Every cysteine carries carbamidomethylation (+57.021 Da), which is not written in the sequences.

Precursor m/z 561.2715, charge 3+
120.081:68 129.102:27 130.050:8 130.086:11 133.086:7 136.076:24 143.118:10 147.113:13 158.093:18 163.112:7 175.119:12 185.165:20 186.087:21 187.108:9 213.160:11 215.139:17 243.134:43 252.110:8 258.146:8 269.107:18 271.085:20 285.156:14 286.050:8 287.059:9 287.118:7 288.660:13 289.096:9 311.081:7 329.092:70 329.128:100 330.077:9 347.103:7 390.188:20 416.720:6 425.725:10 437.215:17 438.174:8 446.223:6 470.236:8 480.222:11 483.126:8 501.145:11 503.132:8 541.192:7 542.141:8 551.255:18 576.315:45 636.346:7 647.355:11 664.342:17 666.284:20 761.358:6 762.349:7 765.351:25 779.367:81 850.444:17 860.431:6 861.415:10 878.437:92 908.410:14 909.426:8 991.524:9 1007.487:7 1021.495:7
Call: NAVGQMATDFAPGFQK, probability 90%
Elemental formula: C74H112N20O23S
Source protein: Importin-5 (IPO5, O00410)
Position in protein: 421-436
Species: Homo sapiens
Assignments:
m/z 120.081: imm. F
m/z 129.102: y1-H2O
m/z 130.086: y1-NH3
m/z 147.113: y1
m/z 158.093: a2
m/z 186.087: b2
m/z 258.146: y2-NH3
m/z 285.156: b3
m/z 288.660: y5++
m/z 446.223: y8-H2O++
m/z 470.236: b5
m/z 576.315: y5
m/z 647.355: y6

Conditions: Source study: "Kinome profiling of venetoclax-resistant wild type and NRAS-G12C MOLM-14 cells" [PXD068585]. The sample derives from Homo sapiens. Enzyme: trypsin. Fragmentation: HCD; instrument: Q Exactive HF.